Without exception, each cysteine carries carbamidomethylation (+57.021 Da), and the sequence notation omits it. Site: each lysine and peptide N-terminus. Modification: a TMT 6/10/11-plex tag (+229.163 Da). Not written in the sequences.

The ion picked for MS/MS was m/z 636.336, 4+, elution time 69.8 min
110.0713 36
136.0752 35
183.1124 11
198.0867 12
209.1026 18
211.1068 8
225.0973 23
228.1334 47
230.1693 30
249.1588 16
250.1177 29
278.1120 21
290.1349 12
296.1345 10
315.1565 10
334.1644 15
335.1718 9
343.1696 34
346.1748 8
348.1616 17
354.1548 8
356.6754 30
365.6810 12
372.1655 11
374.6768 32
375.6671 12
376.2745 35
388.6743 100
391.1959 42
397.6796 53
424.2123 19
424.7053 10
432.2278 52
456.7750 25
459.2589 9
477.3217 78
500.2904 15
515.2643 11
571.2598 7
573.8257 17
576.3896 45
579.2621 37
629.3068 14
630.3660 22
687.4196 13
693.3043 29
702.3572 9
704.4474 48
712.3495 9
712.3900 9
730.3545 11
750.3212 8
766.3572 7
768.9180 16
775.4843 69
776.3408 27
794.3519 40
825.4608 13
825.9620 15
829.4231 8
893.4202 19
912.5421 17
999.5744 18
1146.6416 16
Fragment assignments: y1 +K at 376.2745 | y2 +T at 477.3217 | y3 +V at 576.3896 | y4 +Q at 704.4474 | y5 +A at 775.4843 | y6 +H at 912.5421 | y6²⁺ at 456.7750 | y7 +S at 999.5744 | y7²⁺ at 500.2904 | y8 +F at 1146.6416 | y8²⁺ at 573.8257 | y9²⁺ +I at 630.3660 | y11²⁺ +NY at 768.9180 | y12²⁺ +L at 825.4608 | b2 +SD at 432.2278 | b3 +M[Oxidation] at 579.2621 | b4 +N at 693.3043 | b5 +T at 794.3519 | b6 +V at 893.4202 | y4-NH3 at 687.4196 | b3-CH4SO at 515.2643 | b4-CH4SO at 629.3068 | b5-CH4SO at 730.3545 | b5-H2O at 776.3408 | b6-CH4SO at 829.4231 | a5 at 766.3572 | int. HA at 209.1026 | int. SH at 225.0973 | int. LN at 228.1334 | int. NY-CO at 250.1177 | int. NY at 278.1120 | int. SHA at 296.1345 | int. FSH-H2O at 354.1548 | int. FSH at 372.1655 | int. LNY at 391.1959 | immonium H at 110.0713 | immonium Y at 136.0752 | whole tag at 230.1693 | y12²⁺ 13C at 825.9620
Peptide: SDM[Oxidation]NTVLNYIFSHAQVTK
Conf.: 99%
Alternative assignments: none close
Modifications: oxidation on M3
Chemical formula: C107[13C]8H182N26[15N]2O34S
Explained intensity: 69%
Precursor neutral mass: 2541.315 Da
Residues whose order the peaks leave open: S1-D2, N8-Y9

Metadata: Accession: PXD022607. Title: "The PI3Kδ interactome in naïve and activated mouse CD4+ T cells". Source species: Mus musculus. Experimental condition: material: CD4+ T cell blasts; extract: streptavidin affinity purification; mixed: p110δ-AviTag vs control pull-down, unstimulated vs TCR-stimulated. Digested with trypsin. Acquired on Q Exactive Plus with HCD.